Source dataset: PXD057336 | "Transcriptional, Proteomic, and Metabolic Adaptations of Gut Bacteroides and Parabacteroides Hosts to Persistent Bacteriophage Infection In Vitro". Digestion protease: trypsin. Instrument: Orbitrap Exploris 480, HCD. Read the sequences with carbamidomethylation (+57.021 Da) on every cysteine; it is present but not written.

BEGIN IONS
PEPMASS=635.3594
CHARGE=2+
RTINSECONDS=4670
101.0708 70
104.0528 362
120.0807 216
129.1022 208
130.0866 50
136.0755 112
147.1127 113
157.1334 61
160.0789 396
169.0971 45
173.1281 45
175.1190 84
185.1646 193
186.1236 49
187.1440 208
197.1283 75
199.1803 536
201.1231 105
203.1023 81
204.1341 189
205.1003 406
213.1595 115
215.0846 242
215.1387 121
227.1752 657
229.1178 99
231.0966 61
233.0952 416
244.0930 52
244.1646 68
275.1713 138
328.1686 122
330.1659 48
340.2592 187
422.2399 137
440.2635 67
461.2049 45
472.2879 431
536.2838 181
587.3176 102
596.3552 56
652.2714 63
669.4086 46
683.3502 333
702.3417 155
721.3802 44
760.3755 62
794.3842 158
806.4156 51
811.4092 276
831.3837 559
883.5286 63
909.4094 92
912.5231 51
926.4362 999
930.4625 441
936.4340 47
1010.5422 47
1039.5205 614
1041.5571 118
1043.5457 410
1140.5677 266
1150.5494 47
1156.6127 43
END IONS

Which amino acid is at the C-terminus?
Arginine (R).

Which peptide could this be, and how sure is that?
LLLVEDDPSLR (confidence 0.90)

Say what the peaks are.
227.1752: b2, 831.3837: y7, 199.1803: a2, 472.2879: y4, 1043.5457: y9, 340.2592: b3, 702.3417: y6, 587.3176: y5, 175.1190: y1, 1156.6127: y10
Probable co-eluting peptide: MTIDQFNFAGK (2+, m/z 636.31): 147.1127: y1, 204.1341: y2, 233.0952: b2, 275.1713: y3, 422.2399: y4, 461.2049: b4, 536.2838: y5, 683.3502: y6, 811.4092: y7, 926.4362: y8, 1039.5205: y9, 1140.5677: y10